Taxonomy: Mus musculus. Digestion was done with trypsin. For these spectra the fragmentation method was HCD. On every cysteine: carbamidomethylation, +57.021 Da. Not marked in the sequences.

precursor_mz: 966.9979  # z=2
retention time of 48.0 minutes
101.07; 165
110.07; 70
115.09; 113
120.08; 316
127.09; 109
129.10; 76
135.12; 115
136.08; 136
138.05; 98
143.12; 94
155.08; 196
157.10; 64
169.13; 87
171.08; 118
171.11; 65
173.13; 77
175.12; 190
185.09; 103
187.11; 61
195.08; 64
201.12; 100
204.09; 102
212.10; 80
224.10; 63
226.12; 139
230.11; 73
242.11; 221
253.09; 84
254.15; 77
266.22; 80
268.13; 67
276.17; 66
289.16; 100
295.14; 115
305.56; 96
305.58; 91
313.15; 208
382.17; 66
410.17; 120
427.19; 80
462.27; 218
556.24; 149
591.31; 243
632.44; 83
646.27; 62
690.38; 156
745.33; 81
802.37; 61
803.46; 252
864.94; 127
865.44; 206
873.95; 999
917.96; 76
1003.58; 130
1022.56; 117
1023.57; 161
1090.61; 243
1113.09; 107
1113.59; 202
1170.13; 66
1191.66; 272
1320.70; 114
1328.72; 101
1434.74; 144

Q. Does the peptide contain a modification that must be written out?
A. Modifications to report: none.

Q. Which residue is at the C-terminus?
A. Arginine, written R.

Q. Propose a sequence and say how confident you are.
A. VSPGSANETSSILVESVTR
Estimated probability: 99%
Alternative assignments: none

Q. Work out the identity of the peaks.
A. 175.12 = y1 | 187.11 = b2 | 224.10 = internal-SPG-H2O | 242.11 = internal-SPG | 276.17 = y2 | 313.15 = internal-PGSA | 427.19 = internal-PGSAN | 462.27 = y4 | 556.24 = internal-PGSANE | 591.31 = y5 | 690.38 = y6 | 803.46 = y7 | 864.94 = y17-H2O 2+ | 865.44 = y17-H2O 2+ iso1 | 873.95 = y17 2+ | 1003.58 = y9 | 1090.61 = y10 | 1191.66 = y11 | 1320.70 = y12 | 1434.74 = y13

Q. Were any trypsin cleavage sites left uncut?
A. Count: 0.

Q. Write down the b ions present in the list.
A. b2.

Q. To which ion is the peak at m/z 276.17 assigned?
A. m/z 276.17 is due to y2, that is, the last 2 residues (TR), charge 1+.

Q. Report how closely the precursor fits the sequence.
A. The calculated value is m/z 966.9973, and the resulting error is +0.6 ppm.